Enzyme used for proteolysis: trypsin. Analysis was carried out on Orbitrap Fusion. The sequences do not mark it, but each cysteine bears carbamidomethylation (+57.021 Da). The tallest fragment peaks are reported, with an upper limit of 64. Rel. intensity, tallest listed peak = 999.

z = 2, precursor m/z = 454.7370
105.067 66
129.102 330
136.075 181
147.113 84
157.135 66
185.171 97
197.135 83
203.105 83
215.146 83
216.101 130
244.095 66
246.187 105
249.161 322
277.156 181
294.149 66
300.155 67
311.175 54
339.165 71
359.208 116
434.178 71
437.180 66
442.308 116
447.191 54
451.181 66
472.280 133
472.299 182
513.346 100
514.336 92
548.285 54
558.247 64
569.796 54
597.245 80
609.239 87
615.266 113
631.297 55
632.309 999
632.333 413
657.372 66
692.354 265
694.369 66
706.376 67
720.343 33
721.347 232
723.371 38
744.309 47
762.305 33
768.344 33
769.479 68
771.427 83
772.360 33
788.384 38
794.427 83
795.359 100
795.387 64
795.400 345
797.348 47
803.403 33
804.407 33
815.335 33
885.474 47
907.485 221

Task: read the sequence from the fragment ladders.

With m/z 454.7370 and charge 2+, the precursor has a neutral mass of 907.459 Da.

Series: y; read from: C-terminus; start: water plus a proton (19.018):
y2 203.105: +184.087 = a gap that could be P + S
y3 359.208: +156.103 = R
y4 472.280: +113.072 = L/I
y5 632.309: +160.029 = C(+57.02)
y6 795.387: +163.078 = Y
What remains between the final y ion and the whole peptide (MH+)? 113.08 = L/I

The b series goes from the N-terminus, and its starting value is a proton (1.007):
b2 277.156: +276.149 = a gap that could be L/I + Y
b3 437.180: +160.024 = C(+57.02)
b5 706.376: +269.196 = a gap that could be L/I + R
Step from the last b ion to MH+ less water: 184.08 = a gap that could be P + S

What the steps support is LYCLR<gap 184.087>; they leave the rest open. Mass does not tell L from I, so L stands for either.

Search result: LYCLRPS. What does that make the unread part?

Gap 184.087 -> PS (184.085)
The peptide's calculated mass is 907.459 Da.

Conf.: 95%
Peaks accounted for: 136.075 imm(Y) | 203.105 y2 | 249.161 a2 | 277.156 b2 | 359.208 y3 | 437.180 b3 | 472.280 y4 | 632.309 y5 | 706.376 b5 | 795.387 y6